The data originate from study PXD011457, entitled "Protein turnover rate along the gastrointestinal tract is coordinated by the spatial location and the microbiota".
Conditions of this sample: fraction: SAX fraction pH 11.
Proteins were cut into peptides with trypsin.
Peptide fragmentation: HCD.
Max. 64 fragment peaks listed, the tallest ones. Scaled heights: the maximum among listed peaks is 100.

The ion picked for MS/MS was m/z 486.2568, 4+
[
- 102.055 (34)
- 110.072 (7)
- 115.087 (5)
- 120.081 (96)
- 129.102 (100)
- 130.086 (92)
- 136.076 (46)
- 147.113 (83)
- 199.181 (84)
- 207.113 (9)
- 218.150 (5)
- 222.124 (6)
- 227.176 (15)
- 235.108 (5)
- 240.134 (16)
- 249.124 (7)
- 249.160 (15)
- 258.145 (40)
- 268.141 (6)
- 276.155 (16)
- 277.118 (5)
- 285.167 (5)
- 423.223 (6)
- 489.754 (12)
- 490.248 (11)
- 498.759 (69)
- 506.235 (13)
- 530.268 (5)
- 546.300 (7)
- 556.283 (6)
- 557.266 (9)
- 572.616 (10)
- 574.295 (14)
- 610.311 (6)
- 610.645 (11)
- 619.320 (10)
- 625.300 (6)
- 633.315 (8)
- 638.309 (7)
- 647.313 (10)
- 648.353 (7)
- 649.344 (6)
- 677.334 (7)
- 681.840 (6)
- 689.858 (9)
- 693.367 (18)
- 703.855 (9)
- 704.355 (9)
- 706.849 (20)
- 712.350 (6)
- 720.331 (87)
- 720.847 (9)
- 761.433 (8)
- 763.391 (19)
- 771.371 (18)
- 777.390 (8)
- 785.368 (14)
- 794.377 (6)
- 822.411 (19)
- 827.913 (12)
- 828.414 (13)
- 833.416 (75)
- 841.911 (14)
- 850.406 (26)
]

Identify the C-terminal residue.
K, that is, lysine.

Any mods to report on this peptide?
None.

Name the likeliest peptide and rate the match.
ILYARDVDQRSTTFEK - 99%

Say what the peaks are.
129.102 [y1-H2O], 120.081 [imm. F], 130.086 [y1-NH3], 199.181 [a2], 147.113 [y1], 498.759 [y8++], 136.076 [imm. Y], 258.145 [y2-H2O], 102.055 [imm. E], 276.155 [y2], 227.176 [b2], 506.235 [internal-YARD], 489.754 [y8-H2O++], 490.248 [y8-NH3++], 610.645 [y15+++ isotope], 572.616 [y14+++], 207.113 [internal-YA-CO], 249.124 [internal-TF], 610.311 [y15+++], 423.223 [y3], 712.350 [y6], 277.118 [internal-FE], 285.167 [internal-QR], 235.108 [internal-YA]

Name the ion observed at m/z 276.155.
For m/z 276.155, the assignment is y2: the last 2 residues (EK), charge 1+.

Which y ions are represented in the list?
y1, y2, y3, y6, y8, y14 and y15.

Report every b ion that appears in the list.
b2.

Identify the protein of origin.
COP9 signalosome complex subunit 1 (Gps1, Q99LD4), residues 403 to 418.